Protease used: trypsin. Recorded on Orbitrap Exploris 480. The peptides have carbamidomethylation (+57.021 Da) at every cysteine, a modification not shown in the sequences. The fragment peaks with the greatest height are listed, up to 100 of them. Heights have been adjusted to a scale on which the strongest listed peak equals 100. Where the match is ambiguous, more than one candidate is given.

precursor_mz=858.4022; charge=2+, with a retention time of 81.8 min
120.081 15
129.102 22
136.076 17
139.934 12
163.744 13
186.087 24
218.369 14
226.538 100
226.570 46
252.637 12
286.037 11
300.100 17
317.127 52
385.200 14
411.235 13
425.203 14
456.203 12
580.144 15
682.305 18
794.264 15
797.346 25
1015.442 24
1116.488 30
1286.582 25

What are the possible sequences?
QGMLGLTFADAADYDK [0.99]

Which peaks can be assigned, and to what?
317.127 b3; 1116.488 y10; 1286.582 y12; 797.346 y7; 186.087 b2; 1015.442 y9; 129.102 y1-H2O; 682.305 y6; 136.076 imm Y; 300.100 b3-NH3; 120.081 imm F; 425.203 y3

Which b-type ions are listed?
b2 and b3.

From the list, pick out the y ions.
y3, y6, y7, y9, y10 and y12.

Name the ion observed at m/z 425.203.
m/z 425.203, ion y3, the last 3 residues (YDK), charge 1+.

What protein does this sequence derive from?
Aconitate hydratase, mitochondrial (FOMPIDRAFT_1051810, S8FI30, Fomitopsis schrenkii), residues 684 to 699.